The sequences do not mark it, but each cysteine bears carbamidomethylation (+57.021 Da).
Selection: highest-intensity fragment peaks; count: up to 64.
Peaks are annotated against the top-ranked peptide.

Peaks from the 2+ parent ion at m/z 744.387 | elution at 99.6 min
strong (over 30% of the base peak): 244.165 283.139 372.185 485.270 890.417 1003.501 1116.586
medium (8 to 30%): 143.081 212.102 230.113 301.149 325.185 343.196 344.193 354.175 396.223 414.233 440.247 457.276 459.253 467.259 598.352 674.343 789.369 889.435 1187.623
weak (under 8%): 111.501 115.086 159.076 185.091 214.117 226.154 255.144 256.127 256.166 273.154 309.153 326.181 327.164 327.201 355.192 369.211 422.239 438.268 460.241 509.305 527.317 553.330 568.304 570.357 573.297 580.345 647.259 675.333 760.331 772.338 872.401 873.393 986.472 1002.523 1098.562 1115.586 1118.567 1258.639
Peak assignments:
y2 244.17
y4 459.25
y5 573.30
y6 674.34
y7 789.37
y8 890.42
y9 1003.50
y10 1116.59
y11 1187.62
b2 143.08
b3 230.11
b4 301.15
b5 372.19
b6 485.27
b7 598.35
y2-H2O 226.15
y3-NH3 355.19
y7-NH3 772.34
y8-H2O 872.40
y8-NH3 873.39
y9-NH3 986.47
b3-H2O 212.10
b4-H2O 283.14
b5-H2O 354.18
b6-H2O 467.26
b7-H2O 580.35
a2 115.09
a4 273.15
a5 344.19
a6 457.28
a7 570.36
internal AS 159.08
internal AAL 256.17
internal SAAL 343.20
Rank 1: AASAALITN(+0.98)TNSQPK
ID confidence: 0.90
Other candidates: none
Modified residues: deamidation on N9
Calculated monoisotopic mass: 1486.7627 Da
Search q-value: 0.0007
Observed mass: 1486.759 Da
Order not shown by the fragments: S12-Q13, P14-K15

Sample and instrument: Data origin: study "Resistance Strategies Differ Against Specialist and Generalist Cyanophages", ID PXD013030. Sample details: organism: Synechococcus; treatment: cyanophage infection. Cleaved with trypsin. Fragmentation: HCD; instrument: Q Exactive.